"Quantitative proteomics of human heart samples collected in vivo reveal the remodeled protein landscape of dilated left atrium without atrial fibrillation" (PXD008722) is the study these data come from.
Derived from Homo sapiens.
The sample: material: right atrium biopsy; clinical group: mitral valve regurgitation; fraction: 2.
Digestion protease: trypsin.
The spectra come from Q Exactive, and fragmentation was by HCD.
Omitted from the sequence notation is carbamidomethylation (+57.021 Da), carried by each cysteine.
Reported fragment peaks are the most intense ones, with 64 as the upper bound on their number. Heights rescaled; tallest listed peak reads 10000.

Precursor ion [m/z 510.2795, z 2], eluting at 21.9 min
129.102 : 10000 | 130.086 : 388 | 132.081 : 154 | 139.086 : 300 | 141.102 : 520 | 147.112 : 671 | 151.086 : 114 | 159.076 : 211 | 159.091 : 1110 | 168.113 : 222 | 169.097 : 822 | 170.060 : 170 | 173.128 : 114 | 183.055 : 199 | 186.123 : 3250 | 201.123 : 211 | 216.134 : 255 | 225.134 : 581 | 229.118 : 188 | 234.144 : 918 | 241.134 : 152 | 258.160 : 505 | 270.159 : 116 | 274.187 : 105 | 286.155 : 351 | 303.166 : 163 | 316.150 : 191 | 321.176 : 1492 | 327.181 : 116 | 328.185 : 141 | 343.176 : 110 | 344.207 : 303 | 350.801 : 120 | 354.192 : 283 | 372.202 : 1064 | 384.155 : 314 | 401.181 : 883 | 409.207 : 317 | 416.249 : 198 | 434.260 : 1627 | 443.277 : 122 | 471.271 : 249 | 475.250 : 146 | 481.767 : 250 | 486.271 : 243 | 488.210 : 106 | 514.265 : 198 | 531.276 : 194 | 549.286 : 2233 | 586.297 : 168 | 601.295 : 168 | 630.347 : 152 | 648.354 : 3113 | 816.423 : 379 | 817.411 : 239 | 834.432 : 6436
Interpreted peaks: 147.112 y1 +K, 234.144 y2 +S, 321.176 y3 +S, 434.260 y4 +L, 549.286 y5 +D, 648.354 y6 +V, 834.432 y7 +W, 481.767 y8(2+) +K, 186.123 b2 +GK, 372.202 b3 +W, 471.271 b4 +V, 586.297 b5 +D, 129.102 y1-H2O, 130.086 y1-NH3, 216.134 y2-H2O, 303.166 y3-H2O, 416.249 y4-H2O, 531.276 y5-H2O, 630.347 y6-H2O, 816.423 y7-H2O, 817.411 y7-NH3, 409.207 y7-NH3(2+), 168.113 b2-H2O, 169.097 b2-NH3, 354.192 b3-H2O, 344.207 a3, 443.277 a4, 173.128 LS-CO internal, 201.123 LS internal, 229.118 DL internal, 258.160 WV-CO internal, 286.155 WV internal, 316.150 DLS internal, 328.185 VDL internal, 401.181 WVD internal, 514.265 WVDL internal, 159.091 imm. W
Top candidate: GKWVDLSSK
Reliability: 99%
Next best: none in contention
Molecular formula: C46H74N12O14
Monoisotopic mass: 1018.5447 Da
Matched intensity: 91%
Bonds covered: 8 of 8
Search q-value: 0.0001
From protein: Myosin-binding protein C, cardiac-type (MYBPC3, Q14896)
Protein positions: 194-202
Species: Homo sapiens
Residues the ladder does not order: none